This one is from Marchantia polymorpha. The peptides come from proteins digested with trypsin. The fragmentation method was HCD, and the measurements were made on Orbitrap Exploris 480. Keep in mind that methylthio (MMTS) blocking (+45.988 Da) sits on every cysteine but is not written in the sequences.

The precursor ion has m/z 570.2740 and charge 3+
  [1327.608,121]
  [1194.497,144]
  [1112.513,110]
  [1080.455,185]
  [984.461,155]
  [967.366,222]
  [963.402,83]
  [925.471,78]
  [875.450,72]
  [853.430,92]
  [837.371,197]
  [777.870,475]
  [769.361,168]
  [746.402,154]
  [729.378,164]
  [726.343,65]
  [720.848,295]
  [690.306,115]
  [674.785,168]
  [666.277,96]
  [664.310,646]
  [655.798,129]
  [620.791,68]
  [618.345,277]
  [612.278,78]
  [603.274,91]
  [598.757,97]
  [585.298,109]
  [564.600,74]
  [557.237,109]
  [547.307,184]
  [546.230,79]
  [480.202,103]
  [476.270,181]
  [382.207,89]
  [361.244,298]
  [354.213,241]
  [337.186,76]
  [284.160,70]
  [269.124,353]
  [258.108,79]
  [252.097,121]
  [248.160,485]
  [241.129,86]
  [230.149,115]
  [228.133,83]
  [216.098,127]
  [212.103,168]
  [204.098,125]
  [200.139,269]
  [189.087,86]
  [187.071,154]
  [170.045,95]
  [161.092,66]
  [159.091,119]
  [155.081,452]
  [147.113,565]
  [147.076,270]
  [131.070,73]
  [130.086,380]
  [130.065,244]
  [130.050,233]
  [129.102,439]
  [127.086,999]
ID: GPNISQQSEQAADLTK with a sodium ion in place of a proton (+21.982 Da); the site is not settled
Match probability: 90%
Precursor neutral mass: 1707.800 Da
Explained peaks:
a2	127.086
y1-H2O	129.102
y1-NH3	130.086
y1	147.113
b2	155.081
AD internal	187.071
NI-CO internal	200.139
PN internal	212.103
SQ internal	216.098
NI internal	228.133
y2-H2O	230.149
a3	241.129
y2	248.160
b3-NH3	252.097
AAD internal	258.108
b3	269.124
a4	354.213
y3	361.244
b4	382.207
y4	476.270
y5	547.307
precursor-NH3 3+	564.600
y11-NH3 2+	612.278
y6	618.345
y11 2+	620.791
y12-NH3 2+	655.798
y12 2+	664.310
y13 2+	720.848
y7-NH3	729.378
y7	746.402
y14-NH3 2+	769.361
y14 2+	777.870
y9	984.461
y10	1112.513
y12	1327.608